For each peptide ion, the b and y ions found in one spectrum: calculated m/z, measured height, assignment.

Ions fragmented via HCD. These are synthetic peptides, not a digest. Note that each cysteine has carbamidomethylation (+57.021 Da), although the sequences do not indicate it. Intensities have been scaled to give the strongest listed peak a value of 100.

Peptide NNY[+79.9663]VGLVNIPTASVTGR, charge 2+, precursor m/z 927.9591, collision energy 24
175.119|1 = y1, 229.093|7 = b2, 232.140|4 = y2, 333.188|7 = y3, 432.257|3 = y4
472.123|30 = b3, 519.289|8 = y5, 571.191|29 = b4, 590.326|3 = y6, 628.213|7 = b5
691.373|2 = y7, 692.401|1 = y14^2, 741.297|16 = b6, 788.426|100 = y8, 813.916|3 = y15^2
840.365|16 = b7, 870.938|2 = y16^2, 901.510|14 = y9, 954.408|8 = b8, 1015.553|50 = y10
1067.492|35 = b9, 1114.621|29 = y11, 1227.706|6 = y12, 1284.727|40 = y13, 1336.630|1 = b12
1383.795|14 = y14

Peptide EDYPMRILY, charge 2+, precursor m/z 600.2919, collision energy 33
182.081|50 = y1, 245.077|28 = b2, 295.165|6 = y2, 396.725|29 = y6^2, 478.257|5 = y7^2
564.350|7 = y4, 695.391|12 = y5, 792.444|100 = y6, 905.419|7 = b7, 955.507|17 = y7
1018.503|6 = b8

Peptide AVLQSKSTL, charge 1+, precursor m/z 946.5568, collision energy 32
171.113|93 = b2, 233.150|4 = y2, 284.197|87 = b3, 320.182|4 = y3, 412.255|52 = b4
448.277|83 = y4, 499.287|59 = b5, 535.309|100 = y5, 627.382|30 = b6, 663.367|27 = y6
714.414|80 = b7, 776.451|35 = y7, 815.462|23 = b8

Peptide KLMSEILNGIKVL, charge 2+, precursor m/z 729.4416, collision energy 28
132.102|4 = y1, 231.170|11 = y2, 242.186|10 = b2, 359.265|22 = y3, 373.227|7 = b3
460.259|2 = b4, 493.771|4 = b9^2, 529.371|3 = y5, 589.301|5 = b5, 614.360|5 = b11^2
643.414|6 = y6, 663.894|100 = b12^2, 702.385|7 = b6, 756.498|6 = y7, 815.470|6 = b7
869.582|4 = y8, 929.512|5 = b8, 986.534|10 = b9, 998.624|2 = y9, 1085.656|10 = y10
1099.618|43 = b10, 1216.697|13 = y11, 1227.713|6 = b11, 1329.781|5 = y12